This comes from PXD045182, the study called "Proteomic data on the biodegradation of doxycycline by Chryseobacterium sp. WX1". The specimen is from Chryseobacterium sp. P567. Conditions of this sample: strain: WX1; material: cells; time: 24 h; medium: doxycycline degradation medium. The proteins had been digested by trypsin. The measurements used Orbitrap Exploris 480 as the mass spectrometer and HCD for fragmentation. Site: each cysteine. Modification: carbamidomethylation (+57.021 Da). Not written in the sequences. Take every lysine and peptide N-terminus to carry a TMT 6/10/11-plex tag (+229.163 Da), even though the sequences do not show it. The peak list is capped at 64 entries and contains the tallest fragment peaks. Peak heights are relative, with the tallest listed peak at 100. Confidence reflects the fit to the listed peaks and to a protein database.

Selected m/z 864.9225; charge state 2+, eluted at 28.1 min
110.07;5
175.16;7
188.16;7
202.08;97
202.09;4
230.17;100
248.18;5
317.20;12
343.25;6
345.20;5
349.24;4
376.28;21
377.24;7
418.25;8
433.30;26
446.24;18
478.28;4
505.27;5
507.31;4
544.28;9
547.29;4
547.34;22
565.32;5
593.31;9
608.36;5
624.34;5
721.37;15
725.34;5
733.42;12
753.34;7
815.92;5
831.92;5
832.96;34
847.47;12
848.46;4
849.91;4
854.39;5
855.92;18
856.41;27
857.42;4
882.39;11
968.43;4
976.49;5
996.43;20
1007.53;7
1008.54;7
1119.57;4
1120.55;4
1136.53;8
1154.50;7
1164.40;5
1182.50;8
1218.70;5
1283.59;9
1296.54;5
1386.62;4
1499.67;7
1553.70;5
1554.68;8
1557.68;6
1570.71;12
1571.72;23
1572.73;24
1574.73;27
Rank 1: SEFCENWNGK
Probability correct: 99%
Formula: C70[13C]8H115N17[15N]2O23S
Bonds covered: 9 of 9
Protein: Phosphoribosylglycinamide formyltransferase (purN, A0A411DLZ7)
Measured neutral mass: 1727.830 Da
Explained peaks:
110.07;5 [n/a]
175.16;7 [n/a]
188.16;7 [n/a]
202.08;97 [n/a]
202.09;4 [n/a]
230.17;100 [cleaved tag]
248.18;5 [n/a]
317.20;12 [b1]
343.25;6 [n/a]
345.20;5 [n/a]
349.24;4 [n/a]
376.28;21 [y1]
377.24;7 [n/a]
418.25;8 [a2]
433.30;26 [y2]
446.24;18 [b2]
478.28;4 [n/a]
505.27;5 [n/a]
507.31;4 [n/a]
544.28;9 [n/a]
547.29;4 [n/a]
547.34;22 [y3]
565.32;5 [a3]
593.31;9 [b3]
608.36;5 [n/a]
624.34;5 [n/a]
721.37;15 [n/a]
725.34;5 [a4]
733.42;12 [y4]
753.34;7 [b4]
815.92;5 [n/a]
831.92;5 [n/a]
832.96;34 [n/a]
847.47;12 [y5]
848.46;4 [n/a]
849.91;4 [n/a]
854.39;5 [a5]
855.92;18 [prec-18^2+]
856.41;27 [prec-17^2+]
857.42;4 [n/a]
882.39;11 [b5]
968.43;4 [a6]
976.49;5 [y6]
996.43;20 [b6]
1007.53;7 [n/a]
1008.54;7 [n/a]
1119.57;4 [n/a]
1120.55;4 [n/a]
1136.53;8 [y7]
1154.50;7 [a7]
1164.40;5 [n/a]
1182.50;8 [b7]
1218.70;5 [n/a]
1283.59;9 [y8]
1296.54;5 [b8]
1386.62;4 [n/a]
1499.67;7 [n/a]
1553.70;5 [n/a]
1554.68;8 [n/a]
1557.68;6 [n/a]
1570.71;12 [n/a]
1571.72;23 [n/a]
1572.73;24 [n/a]
1574.73;27 [n/a]